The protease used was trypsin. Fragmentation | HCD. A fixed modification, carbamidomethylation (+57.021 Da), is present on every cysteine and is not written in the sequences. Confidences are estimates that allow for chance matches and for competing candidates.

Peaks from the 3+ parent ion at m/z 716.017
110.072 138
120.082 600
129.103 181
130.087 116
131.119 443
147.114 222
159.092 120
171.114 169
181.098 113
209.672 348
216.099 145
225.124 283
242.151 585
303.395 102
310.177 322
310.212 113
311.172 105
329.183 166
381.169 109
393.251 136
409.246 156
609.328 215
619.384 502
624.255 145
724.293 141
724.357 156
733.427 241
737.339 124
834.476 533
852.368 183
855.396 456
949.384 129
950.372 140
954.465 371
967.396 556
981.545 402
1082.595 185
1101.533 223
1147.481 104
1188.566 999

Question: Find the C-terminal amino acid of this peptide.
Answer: K, that is, lysine.

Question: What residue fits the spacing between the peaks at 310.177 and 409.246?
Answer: A residue mass of 99.068, that of valine (V), matches the observed gap of 99.069.

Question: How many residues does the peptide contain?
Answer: Residues: 18.

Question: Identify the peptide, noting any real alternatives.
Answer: WGHNELDDPTFTNPLVYK - confident, 99%

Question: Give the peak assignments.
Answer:
110.07 → Imm-H
120.08 → Imm-F
129.10 → y1-18
130.09 → y1-17
147.11 → y1
159.09 → Imm-W
216.10 → int. TN
310.18 → y2
310.21 → int. PLV
381.17 → b3
409.25 → y3
619.38 → y5
624.26 → b5
733.43 → y6
737.34 → b6
834.48 → y7
852.37 → b7
949.38 → b8-18
950.37 → b8-17
967.40 → b8
981.55 → y8
1082.60 → y9
1147.48 → b10-18
Likely co-fragmented peptide: IQSFVMDTDFVK/2 at m/z 715.36, with b2 242.15, b3 329.18, y3 393.25, y5 609.33, y6 724.36, y7 855.40, y8 954.47, y9 1101.53, y10 1188.57